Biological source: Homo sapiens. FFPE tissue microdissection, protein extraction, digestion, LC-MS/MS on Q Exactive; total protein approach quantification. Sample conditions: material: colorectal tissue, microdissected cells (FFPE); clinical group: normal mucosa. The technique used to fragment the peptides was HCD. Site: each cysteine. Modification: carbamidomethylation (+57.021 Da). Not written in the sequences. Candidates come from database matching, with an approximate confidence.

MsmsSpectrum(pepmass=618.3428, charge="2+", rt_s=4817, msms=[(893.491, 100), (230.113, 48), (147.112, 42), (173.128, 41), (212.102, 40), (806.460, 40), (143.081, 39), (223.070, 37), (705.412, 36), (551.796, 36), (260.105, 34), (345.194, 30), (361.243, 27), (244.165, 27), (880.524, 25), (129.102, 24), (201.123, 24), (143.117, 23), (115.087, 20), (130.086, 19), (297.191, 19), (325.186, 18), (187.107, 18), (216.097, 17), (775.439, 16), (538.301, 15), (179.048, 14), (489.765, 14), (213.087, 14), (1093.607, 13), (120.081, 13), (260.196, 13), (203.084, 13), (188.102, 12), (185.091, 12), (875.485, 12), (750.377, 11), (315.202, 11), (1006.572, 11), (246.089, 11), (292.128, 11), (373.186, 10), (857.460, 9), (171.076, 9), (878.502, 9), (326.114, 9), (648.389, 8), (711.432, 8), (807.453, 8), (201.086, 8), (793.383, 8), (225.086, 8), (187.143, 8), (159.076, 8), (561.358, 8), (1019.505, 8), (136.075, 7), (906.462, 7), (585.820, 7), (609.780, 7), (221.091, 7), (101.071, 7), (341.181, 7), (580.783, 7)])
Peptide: AASLSTGSTVTIK
Posterior probability: 99%
Chemical formula: C52H94N14O20; Precursor mass error: -4.7 ppm; Taxon: Homo sapiens
Labelled peaks: y_9+ = 893.491 | b_3+ = 230.113 | y_1+ = 147.112 | internal SL-CO = 173.128 | b_3-H2O+ = 212.102 | y_8+ = 806.460 | b_2+ = 143.081 | y_7+ = 705.412 | y_3+ = 361.243 | y_1-H2O+ = 129.102 | internal SL = 201.123 | a_2+ = 115.087 | y_1-NH3+ = 130.086 | b_4-H2O+ = 325.186 | y_11-H2O++ = 538.301 | y_11+ = 1093.607 | y_2+ = 260.196 | y_9-H2O+ = 875.485 | y_10+ = 1006.572 | y_6+ = 648.389 | internal AS = 159.076 | y_5+ = 561.358